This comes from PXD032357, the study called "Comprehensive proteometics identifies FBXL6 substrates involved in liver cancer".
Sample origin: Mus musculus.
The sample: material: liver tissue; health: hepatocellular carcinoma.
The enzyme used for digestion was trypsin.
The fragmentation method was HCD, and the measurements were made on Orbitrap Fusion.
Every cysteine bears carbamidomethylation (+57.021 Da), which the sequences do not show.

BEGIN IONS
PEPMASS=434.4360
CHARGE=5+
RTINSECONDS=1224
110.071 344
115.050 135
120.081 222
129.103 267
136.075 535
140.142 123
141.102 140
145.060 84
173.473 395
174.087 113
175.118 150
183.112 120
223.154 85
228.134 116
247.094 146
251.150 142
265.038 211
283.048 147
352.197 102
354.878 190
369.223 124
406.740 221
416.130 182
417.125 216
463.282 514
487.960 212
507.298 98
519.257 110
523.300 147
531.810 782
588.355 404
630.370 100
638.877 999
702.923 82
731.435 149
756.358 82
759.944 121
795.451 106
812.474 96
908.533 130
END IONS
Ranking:
1. LNSGDYK(gg)TIHLSSIRPPR [99%]
PTMs: a diglycine remnant of ubiquitin on K7 | Calculated monoisotopic mass: 2167.1498 Da | Intensity explained: 64% | Cleavages seen: 9 of 17 | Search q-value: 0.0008 | Protein match: Staphylococcal nuclease domain-containing protein 1 (Snd1, Q78PY7) | Protein positions: 360-377 | Observed mass: 2167.144 Da
Peak assignments: 175.118 [y1]; 369.223 [y3]; 812.474 [y7]; 406.740 [y7^2]; 463.282 [y8^2]; 531.810 [y9^2]; 354.878 [y9^3]; 588.355 [y10^2]; 638.877 [y11^2]; 759.944 [y12^2]; 228.134 [b2]; 352.197 [y3-NH3]; 795.451 [y7-NH3]; 908.533 [y8-NH3]; 523.300 [y9-NH3^2]; 630.370 [y11-NH3^2]; 145.060 [internal-SG]; 223.154 [internal-IH-CO]; 251.150 [internal-IH]; 110.071 [imm H]; 136.075 [imm Y]